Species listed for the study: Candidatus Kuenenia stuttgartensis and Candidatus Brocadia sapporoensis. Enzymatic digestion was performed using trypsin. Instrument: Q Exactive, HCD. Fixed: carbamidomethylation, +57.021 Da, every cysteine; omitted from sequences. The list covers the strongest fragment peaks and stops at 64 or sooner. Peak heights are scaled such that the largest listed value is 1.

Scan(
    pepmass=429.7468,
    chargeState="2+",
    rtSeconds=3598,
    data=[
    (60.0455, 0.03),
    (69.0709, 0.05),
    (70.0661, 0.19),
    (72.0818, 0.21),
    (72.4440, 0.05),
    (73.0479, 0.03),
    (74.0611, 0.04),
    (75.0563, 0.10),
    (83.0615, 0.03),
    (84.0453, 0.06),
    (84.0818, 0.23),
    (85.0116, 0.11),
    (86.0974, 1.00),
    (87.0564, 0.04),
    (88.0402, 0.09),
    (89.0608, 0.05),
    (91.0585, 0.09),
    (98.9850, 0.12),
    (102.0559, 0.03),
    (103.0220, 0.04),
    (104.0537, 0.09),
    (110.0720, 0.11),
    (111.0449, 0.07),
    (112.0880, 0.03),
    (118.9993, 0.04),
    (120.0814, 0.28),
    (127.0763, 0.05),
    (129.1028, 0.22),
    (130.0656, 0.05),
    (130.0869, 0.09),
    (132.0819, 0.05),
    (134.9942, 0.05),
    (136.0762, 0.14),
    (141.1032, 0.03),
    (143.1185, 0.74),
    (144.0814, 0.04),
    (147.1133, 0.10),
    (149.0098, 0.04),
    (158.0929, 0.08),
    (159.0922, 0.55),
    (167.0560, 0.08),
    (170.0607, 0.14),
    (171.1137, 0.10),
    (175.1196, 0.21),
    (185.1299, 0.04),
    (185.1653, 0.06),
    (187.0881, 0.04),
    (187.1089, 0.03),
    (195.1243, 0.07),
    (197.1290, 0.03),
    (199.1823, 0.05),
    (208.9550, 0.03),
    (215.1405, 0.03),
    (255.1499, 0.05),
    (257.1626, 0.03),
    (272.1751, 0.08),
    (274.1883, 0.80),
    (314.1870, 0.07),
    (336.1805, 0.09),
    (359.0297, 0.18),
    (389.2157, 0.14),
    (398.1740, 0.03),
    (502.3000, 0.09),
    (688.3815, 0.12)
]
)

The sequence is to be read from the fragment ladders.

Given a precursor m/z of 429.7468 and a charge of 2+, the neutral mass equals 857.479 Da.

From the C-terminus, the y series, with water plus one proton (19.018) as its origin:
y1 175.1196: +156.1018 = R
y2 274.1883: +99.0687 = V
y3 389.2157: +115.0274 = D
y4 502.3000: +113.0843 = L/I
y5 688.3815: +186.0815 = W
Going from the last y ion to the whole peptide (MH+): 170.10 = tentatively A + V, or G + L/I, order unknown

These singly charged ions give only part of the sequence: (170.10 Da)WLDVR. Read L as L or I.

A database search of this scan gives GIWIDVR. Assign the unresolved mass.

170.10 Da is GI, whose residues add up to 170.106.
Total: 857.476 Da calculated, 857.479 Da from the precursor.

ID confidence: 0.95
Ions assigned: immonium V at 72.0818 | immonium L/I at 86.0974 | immonium D at 88.0402 | immonium R-NH3 at 112.0880 | a2 at 143.1185 | y1-NH3 at 158.0929 | immonium W at 159.0922 | b2 at 171.1137 | y1 at 175.1196 | y2-NH3 at 257.1626 | y2 at 274.1883 | y5-NH3++ at 336.1805 | y3 at 389.2157 | y4 at 502.3000 | y5 at 688.3815